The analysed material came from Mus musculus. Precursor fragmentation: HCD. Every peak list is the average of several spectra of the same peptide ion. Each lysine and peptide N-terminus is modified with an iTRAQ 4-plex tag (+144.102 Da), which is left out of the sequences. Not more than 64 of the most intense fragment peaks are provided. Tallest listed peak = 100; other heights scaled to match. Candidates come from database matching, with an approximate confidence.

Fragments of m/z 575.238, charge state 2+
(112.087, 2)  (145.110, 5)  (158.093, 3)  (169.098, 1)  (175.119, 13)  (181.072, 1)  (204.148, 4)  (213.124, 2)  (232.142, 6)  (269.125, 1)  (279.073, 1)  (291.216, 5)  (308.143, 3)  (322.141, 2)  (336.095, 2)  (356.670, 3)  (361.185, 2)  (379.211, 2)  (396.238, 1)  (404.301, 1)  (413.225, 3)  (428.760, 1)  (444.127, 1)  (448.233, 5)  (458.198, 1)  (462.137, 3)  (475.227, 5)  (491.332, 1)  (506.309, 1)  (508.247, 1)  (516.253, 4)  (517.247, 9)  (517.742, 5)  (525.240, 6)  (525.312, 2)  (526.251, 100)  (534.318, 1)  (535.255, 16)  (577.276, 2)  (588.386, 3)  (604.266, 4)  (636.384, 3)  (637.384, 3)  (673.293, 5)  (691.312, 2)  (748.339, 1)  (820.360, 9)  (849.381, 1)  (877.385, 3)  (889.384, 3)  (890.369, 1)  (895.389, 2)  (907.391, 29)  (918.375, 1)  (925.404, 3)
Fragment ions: 526.251: precursor-H3PO4(2+), 175.119: y_1, 820.360: y_7-H3PO4, 232.142: b_1, 673.293: y_6-H3PO4, 448.233: b_3-H3PO4, 475.227: y_4, 145.110: whole tag, 204.148: a_1, 604.266: y_5, 877.385: b_7-H3PO4, 158.093: y_1-NH3, 112.087: immonium R-NH3, 691.312: b_5-H3PO4, 361.185: y_3, 379.211: b_2, 577.276: b_4-H3PO4, 748.339: b_6-H3PO4, 458.198: y_4-NH3
Top hit: SFS(ph)ENGER (prob. 99%)
Mods: phosphorylation on S3 | Formula: C41[13C]3H69N13[15N]O20P | Cleavages seen: 6 of 7 | Protein: mRNA decay activator protein ZFP36L2 (Zfp36l2, P23949) | Taxon: Mus musculus | Order not shown by the fragments: G6-E7